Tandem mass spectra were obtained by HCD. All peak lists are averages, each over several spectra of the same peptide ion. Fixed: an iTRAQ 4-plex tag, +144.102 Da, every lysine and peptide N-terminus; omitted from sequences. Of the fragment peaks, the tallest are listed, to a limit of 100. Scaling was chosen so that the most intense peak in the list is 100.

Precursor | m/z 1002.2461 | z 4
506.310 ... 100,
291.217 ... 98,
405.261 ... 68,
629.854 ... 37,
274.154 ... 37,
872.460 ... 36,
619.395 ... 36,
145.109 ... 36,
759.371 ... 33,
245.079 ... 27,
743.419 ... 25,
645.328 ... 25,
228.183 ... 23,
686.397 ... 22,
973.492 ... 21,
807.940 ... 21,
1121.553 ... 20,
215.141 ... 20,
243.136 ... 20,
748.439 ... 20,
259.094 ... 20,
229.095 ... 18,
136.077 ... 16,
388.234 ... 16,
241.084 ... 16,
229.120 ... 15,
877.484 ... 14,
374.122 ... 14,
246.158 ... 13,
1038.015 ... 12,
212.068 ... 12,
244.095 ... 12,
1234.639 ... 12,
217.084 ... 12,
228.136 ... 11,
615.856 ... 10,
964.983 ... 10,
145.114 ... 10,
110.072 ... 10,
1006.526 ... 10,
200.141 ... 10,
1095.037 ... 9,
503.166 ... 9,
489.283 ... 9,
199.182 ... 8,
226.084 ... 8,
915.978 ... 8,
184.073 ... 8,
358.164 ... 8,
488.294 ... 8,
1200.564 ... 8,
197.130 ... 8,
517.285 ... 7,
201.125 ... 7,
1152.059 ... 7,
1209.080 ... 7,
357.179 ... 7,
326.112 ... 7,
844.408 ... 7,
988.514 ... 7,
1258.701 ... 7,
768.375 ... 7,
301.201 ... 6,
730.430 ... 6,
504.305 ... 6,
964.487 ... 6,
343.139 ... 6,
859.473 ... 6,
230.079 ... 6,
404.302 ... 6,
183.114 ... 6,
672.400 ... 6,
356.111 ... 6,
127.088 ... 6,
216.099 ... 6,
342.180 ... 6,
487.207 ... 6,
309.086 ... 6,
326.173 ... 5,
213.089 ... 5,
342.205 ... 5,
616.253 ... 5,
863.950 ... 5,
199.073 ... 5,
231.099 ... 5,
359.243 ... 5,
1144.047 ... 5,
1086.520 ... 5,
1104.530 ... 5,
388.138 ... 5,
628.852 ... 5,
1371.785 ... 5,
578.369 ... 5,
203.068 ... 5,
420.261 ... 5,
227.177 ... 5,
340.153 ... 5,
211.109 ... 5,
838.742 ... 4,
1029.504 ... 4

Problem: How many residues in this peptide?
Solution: Length: 30 residues.

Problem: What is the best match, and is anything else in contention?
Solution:
#1 EIEENINKLNEESDENNNLEILDEEEITNK (0.99)

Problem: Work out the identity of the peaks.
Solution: 506.310 y3, 291.217 y1, 405.261 y2, 629.854 b8^2, 274.154 b1, 872.460 b6, 619.395 y4, 145.109 whole tag, 759.371 b5, 245.079 int(DE), 743.419 b10^2, 645.328 b4, 686.397 b9^2, 973.492 b14^2, 807.940 b11^2, 1121.553 y8, 215.141 int(IT), 243.136 int(IE), 748.439 y5, 259.094 int(EE), 229.095 int(NN), 388.234 y2-17, 241.084 int(EE-18), 229.120 int(LD), 877.484 y6, 374.122 int(DEE), 246.158 a1, 1038.015 b15^2, 244.095 int(EN), 1234.639 y9, 217.084 int(ES), 228.136 int(NI), 964.983 b14-17^2, 1006.526 y7, 200.141 int(NI-28), 1095.037 b16^2, 503.166 int(DEEE), 489.283 y3-17, 199.182 int(IL-28), 226.084 int(EN-18), 915.978 b13^2, 358.164 int(LDE), 488.294 y3-18, 1200.564 b18-17^2, 197.130 int(IT-18), 201.125 int(LD-28), 1152.059 b17^2, 1209.080 b18^2, 357.179 int(ENI), 988.514 y7-18, 1258.701 b8, 730.430 y5-18, 964.487 b14-18^2, 343.139 int(NNN), 859.473 y6-18, 356.111 int(DEE-18), 216.099 int(TN), 342.180 int(NIN), 487.207 int(LDEE), 342.205 int(ILD), 863.950 b12-17^2, 199.073 int(ES-18), 231.099 int(EE-28), 359.243 a2, 1086.520 b16-17^2, 1104.530 y8-17, 388.138 int(EEE), 1371.785 b9, 203.068 int(SD), 227.177 int(IL), 340.153 int(LDE-18), 1029.504 b15-17^2

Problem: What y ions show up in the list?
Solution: y1, y2, y3, y4, y5, y6, y7, y8 and y9.